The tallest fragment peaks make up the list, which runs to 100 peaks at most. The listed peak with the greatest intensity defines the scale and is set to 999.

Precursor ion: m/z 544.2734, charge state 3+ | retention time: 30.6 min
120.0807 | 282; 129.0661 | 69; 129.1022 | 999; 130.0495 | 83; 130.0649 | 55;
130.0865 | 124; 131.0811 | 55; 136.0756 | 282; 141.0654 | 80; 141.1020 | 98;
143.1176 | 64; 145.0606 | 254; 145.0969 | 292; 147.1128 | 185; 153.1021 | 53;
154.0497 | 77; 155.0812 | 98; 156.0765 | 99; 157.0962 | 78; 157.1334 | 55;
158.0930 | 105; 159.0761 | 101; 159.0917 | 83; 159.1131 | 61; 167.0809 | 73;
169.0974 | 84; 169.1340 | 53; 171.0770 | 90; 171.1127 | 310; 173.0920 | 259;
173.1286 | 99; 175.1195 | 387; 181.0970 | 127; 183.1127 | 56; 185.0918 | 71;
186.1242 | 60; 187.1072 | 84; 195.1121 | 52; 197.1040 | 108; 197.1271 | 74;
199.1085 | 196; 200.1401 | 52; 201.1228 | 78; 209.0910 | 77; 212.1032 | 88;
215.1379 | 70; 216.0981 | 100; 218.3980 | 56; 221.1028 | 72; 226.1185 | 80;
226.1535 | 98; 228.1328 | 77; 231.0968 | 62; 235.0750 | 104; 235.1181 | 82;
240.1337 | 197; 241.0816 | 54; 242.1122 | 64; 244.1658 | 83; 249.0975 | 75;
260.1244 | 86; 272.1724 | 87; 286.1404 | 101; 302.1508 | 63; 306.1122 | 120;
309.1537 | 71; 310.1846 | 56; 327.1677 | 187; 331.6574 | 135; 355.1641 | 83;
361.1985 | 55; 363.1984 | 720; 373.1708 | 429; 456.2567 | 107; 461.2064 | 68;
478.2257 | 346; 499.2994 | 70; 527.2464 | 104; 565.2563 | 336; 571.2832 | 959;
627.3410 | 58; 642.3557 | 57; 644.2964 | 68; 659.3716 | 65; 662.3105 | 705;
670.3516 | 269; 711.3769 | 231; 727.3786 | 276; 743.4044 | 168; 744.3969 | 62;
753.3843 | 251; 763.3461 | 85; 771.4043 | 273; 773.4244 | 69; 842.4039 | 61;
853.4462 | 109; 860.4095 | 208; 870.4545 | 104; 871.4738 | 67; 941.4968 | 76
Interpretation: GRIEDVTPTPSDSTR (near certain, 99%)
Mods: none; Chemical formula: C66H111N21O27; Intensity explained: 38%; Backbone bonds with an ion: 9 of 14; Cleavage: one end was not made by the enzyme; Residues whose order the peaks leave open: G1-E4, P8-T9, S13-T14
Annotation: 158.0930 [y1-NH3], 175.1195 [y1], 197.1040 [b2-NH3], 286.1404 [internal TPS], 310.1846 [b3-NH3], 327.1677 [b6-NH3 2+], 331.6574 [y6 2+], 363.1984 [y3], 456.2567 [b4], 478.2257 [y4], 565.2563 [y5], 571.2832 [b5], 642.3557 [a6], 644.2964 [y6-H2O], 662.3105 [y6], 670.3516 [b6], 743.4044 [a7], 753.3843 [b7-H2O], 771.4043 [b7], 842.4039 [y8-H2O], 860.4095 [y8]

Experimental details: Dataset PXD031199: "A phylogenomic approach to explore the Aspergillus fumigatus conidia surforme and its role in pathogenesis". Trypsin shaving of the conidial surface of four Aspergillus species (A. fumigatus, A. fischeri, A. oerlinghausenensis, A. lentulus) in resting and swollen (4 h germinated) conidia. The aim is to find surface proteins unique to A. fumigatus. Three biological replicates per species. Recorded for this sample: material: conidial surface peptides (trypsin shaving); medium: potato dextrose agar. Proteolysis: trypsin. The mass spectrometer used for acquisition was Q Exactive HF.